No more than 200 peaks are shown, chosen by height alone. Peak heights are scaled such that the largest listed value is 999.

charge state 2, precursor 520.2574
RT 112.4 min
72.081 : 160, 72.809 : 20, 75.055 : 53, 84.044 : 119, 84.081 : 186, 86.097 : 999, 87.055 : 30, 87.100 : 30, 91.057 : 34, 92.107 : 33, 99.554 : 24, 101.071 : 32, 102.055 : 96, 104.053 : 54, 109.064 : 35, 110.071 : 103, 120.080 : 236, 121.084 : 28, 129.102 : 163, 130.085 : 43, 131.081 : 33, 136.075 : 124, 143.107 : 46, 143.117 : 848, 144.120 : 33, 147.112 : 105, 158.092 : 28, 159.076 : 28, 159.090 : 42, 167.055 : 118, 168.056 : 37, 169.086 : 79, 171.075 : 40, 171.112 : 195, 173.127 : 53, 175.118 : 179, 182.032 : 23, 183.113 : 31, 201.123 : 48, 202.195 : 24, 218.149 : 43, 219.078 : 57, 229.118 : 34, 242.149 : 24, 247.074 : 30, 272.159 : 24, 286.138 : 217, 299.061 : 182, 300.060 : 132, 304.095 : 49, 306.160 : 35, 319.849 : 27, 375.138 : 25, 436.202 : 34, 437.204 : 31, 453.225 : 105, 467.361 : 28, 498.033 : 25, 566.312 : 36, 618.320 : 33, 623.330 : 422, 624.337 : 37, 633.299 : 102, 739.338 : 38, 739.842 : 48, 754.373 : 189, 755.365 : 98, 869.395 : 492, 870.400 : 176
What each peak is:
175.118  y1 +R
306.160  y2 +M
453.225  y3 +F
566.312  y4 +L
623.330  y5 +G
754.373  y6 +M
869.395  y7 +D
171.112  b2 +GI
286.138  b3 +D
158.092  y1-NH3
436.202  y3-NH3
143.117  a2
201.123  internal-ID-CO
219.078  internal-DM-CO
229.118  internal-ID
247.074  internal-DM
304.095  internal-DMG
86.097  L/I immonium
104.053  M immonium
120.080  F immonium
87.100  L/I immonium iso1
121.084  F immonium iso1
144.120  a2 iso1
624.337  y5 iso1
870.400  y7 iso1
Candidate: GIDMGLFMR [0.99]
Formula: C45H74N12O12S2; Error: +1.1 ppm; Cleavages seen: 7 of 8; Observed mass: 1038.500 Da; Residues whose order the peaks leave open: G1-I2

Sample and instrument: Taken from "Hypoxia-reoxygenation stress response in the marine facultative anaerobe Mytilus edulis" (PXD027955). This one is from Mytilus edulis. Recorded for this sample: material: digestive gland mitochondria; extract: phosphoprotein enrichment; treatment: hypoxia-reoxygenation (10 min anoxia, 15 min reoxygenation). Cleavage enzyme: trypsin. MS used: Q Exactive.